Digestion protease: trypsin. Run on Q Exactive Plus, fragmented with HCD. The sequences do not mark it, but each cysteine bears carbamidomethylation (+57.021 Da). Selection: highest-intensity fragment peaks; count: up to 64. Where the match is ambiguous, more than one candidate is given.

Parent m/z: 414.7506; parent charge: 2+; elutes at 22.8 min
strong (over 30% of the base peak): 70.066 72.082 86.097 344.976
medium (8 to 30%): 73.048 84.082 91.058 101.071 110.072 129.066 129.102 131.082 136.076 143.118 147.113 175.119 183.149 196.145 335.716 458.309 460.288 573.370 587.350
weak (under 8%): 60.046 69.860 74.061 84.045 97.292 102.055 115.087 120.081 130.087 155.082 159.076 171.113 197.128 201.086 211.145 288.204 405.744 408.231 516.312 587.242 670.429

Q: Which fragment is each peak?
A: 175.119 is y1+ +R | 288.204 is y2+ +L | 460.288 is y4+ +AT | 573.370 is y5+ +I | 670.429 is y6+ +P | 335.716 is y6++ | 159.076 is b2+ +SA | 60.046 is a1+ | 131.082 is a2+ | 405.744 is precursor-H2O++ | 183.149 is internal PI-CO | 211.145 is internal PI | 70.066 is imm. P | 74.061 is imm. T | 86.097 is imm. L/I

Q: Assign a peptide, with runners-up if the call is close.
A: SAPIATLR
Match probability: 95%

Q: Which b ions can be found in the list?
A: b2.

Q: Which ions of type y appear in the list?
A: y1, y2, y4, y5 and y6.